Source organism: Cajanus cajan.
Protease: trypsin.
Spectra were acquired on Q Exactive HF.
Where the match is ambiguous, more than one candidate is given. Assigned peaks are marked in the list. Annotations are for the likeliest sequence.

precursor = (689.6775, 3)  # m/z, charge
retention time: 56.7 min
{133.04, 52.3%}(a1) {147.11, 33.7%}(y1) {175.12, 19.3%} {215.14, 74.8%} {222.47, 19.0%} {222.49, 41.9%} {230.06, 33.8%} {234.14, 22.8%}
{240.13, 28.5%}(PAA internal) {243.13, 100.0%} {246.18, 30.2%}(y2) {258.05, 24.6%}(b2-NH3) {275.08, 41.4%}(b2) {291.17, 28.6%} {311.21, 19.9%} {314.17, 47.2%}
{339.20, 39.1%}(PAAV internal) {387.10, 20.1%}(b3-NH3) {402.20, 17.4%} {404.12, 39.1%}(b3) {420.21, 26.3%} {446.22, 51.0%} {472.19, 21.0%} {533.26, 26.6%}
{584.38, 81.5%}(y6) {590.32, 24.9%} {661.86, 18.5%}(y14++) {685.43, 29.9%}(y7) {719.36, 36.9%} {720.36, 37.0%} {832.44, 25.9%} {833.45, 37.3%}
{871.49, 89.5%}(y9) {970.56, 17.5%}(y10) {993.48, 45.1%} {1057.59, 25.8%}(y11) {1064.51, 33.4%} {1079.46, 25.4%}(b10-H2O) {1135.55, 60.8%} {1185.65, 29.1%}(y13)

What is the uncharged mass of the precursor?
Neutral mass: 2066.011 Da; formula: (m/z − 1.00728) × 3.

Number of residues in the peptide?
Peptide length = 20 residues.

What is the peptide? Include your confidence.
C(+57.02)NELVEHGASVGETPAAVVK - very high, 99%
Probably co-isolated: LEAAC(+57.02)IEAVESGK [z=2] - 243.13 is b2 | 291.17 is y3 | 314.17 is b3 | 420.21 is y4 | 590.32 is y6 | 719.36 is y7 | 832.44 is y8